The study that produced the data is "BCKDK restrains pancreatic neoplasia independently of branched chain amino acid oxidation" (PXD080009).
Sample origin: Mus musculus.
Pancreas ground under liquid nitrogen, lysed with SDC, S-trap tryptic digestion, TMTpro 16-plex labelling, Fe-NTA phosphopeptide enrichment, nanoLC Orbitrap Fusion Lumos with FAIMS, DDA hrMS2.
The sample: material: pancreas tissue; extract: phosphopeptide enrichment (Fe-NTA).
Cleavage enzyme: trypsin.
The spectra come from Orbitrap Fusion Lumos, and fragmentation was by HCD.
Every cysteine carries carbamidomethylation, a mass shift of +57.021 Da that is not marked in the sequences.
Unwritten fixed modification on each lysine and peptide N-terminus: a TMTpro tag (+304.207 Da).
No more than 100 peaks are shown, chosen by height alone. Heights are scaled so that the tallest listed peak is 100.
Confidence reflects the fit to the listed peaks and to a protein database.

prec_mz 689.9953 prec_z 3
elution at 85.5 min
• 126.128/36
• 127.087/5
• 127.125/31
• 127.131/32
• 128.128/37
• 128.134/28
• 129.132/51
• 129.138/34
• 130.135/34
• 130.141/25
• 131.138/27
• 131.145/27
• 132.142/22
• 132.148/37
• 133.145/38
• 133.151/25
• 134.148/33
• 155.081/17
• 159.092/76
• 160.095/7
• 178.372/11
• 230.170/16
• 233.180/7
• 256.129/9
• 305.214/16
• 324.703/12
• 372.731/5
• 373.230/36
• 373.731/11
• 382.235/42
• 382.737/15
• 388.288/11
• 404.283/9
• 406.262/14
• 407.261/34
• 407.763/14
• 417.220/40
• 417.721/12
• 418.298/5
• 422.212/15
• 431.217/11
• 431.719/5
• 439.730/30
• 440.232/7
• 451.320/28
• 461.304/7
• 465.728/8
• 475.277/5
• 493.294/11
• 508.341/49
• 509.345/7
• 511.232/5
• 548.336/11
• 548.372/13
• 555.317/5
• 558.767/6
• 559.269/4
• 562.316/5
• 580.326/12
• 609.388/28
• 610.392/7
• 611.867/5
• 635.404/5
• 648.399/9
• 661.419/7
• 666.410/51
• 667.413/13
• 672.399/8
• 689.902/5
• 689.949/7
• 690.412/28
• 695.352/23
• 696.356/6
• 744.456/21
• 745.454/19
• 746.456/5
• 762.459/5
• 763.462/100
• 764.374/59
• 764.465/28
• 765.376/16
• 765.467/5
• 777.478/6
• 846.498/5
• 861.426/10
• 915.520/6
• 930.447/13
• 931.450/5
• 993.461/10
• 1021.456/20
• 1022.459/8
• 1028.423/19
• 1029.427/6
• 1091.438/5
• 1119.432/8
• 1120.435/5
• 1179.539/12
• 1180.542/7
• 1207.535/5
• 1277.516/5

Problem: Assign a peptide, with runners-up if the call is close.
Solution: TSSDS(+79.97)PCWPGTGK
How sure: 99%

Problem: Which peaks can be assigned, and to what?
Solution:
126.128	tag reporter
127.087	PG-28 internal
127.125	tag reporter
127.131	tag reporter
128.128	tag reporter
128.134	tag reporter
129.132	tag reporter
129.138	tag reporter
130.135	tag reporter
130.141	tag reporter
131.138	tag reporter
131.145	tag reporter
132.142	tag reporter
132.148	tag reporter
133.145	tag reporter
133.151	tag reporter
134.148	tag reporter
155.081	PG internal
159.092	immonium W
160.095	immonium W isotope
256.129	PGT internal
305.214	cleaved tag
324.703	y4-18(2+)
373.230	y5-18(2+)
373.731	y5-18(2+) isotope
382.235	y5(2+)
382.737	y5(2+) isotope
406.262	b1
451.320	y1
475.277	y6(2+)
493.294	b2
508.341	y2
509.345	y2 isotope
562.316	b3-18
580.326	b3
609.388	y3
610.392	y3 isotope
648.399	y4-18
666.410	y4
667.413	y4 isotope
695.352	b4
696.356	b4 isotope
763.462	y5
764.374	b5-98
764.465	y5 isotope
765.376	b5-98 isotope
765.467	y5 2nd isotope
861.426	b6-98
1021.456	b7-98
1022.459	b7-98 isotope
1091.438	a7
1119.432	b7
1120.435	b7 isotope
1207.535	b8-98